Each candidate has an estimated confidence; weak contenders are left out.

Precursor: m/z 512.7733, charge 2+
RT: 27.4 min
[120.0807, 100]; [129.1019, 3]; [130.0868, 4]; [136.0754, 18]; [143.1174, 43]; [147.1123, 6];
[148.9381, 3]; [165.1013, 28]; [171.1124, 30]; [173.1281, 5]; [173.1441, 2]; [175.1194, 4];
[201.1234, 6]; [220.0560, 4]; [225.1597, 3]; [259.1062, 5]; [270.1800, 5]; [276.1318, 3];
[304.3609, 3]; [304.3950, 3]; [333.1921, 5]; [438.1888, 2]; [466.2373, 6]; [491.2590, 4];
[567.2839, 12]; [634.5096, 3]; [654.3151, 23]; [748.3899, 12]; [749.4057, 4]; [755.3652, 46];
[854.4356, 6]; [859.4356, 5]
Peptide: GLVTSTFSGR (0.99)
Mods: none; Formula: C44H73N13O15; Calculated mass: 1023.5349 Da; Error: -2.8 ppm; Bonds covered: 6 of 9; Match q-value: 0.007; Source protein: Kringle domain-containing protein (PCOR1329_LOCUS58800, A0ABN9VN80); Location: 50-59; Neutral mass: 1023.532 Da; Order taken from the database: G1-L2, F7-G9
Peaks accounted for:
Imm-F: 120.08
a2: 143.12
b2: 171.11
internal VT-CO: 173.13
y1: 175.12
internal VT: 201.12
b3: 270.18
y4: 466.24
y5: 567.28
y6: 654.32
y7: 755.37
y8: 854.44

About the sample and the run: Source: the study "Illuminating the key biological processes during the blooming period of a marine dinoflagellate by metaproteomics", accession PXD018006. This sample is of Prorocentrum donghaiense origin. Experimental condition: material: cells (field phytoplankton); setting: coastal sea, dinoflagellate bloom area; extract: tryptic peptides, high-pH reversed-phase fraction. The digesting enzyme was trypsin. The measurements used Q Exactive HF as the mass spectrometer and HCD for fragmentation.